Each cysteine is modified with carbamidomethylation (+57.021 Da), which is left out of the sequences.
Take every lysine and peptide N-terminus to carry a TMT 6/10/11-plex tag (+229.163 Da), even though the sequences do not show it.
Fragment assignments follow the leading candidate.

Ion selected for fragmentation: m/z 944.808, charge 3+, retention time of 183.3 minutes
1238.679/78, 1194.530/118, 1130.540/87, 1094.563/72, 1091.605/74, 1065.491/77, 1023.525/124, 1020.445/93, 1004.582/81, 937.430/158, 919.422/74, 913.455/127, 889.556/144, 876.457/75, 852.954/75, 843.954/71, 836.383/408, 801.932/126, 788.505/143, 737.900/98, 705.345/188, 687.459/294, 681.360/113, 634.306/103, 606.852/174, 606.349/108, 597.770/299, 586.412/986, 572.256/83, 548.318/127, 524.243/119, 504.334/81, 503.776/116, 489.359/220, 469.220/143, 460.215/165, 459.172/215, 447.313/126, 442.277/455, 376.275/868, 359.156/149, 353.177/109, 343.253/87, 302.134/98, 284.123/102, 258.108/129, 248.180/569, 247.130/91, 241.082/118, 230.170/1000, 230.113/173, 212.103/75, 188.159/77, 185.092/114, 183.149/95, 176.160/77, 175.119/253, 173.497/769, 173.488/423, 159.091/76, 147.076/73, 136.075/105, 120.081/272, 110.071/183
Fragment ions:
376.275 y1
489.359 y2
586.412 y3
687.459 y4
788.505 y5
889.556 y6
1004.582 y7
1091.605 y8
1238.679 y9
634.306 b3
705.345 b4
836.383 b5
937.430 b6
1065.491 b7
1194.530 b8
919.422 b6-H2O
1130.540 b8-CH4SO
284.123 int VSD-H2O
302.134 int VSD
359.156 int TQE
120.081 imm(F)
230.170 intact tag
Putative IDs:
1) M[+15.9949]QEAMTQEVSDVFSDTTTPIK, probability 0.99
Theoretical neutral mass: 2831.3975 Da
Intensity explained: 46%
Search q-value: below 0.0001
Order not shown by the fragments: M1-E3, V9-V12

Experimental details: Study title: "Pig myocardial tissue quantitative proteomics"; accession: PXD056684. Biological source: Sus scrofa domesticus. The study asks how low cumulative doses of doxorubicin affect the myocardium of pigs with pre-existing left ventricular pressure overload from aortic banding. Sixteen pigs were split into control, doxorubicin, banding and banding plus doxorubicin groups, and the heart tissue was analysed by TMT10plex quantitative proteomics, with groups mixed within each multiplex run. Sample conditions: strain: Large White; material: myocardial tissue. Proteins were proteolysed with trypsin. The spectra come from Orbitrap Fusion, and fragmentation was by HCD.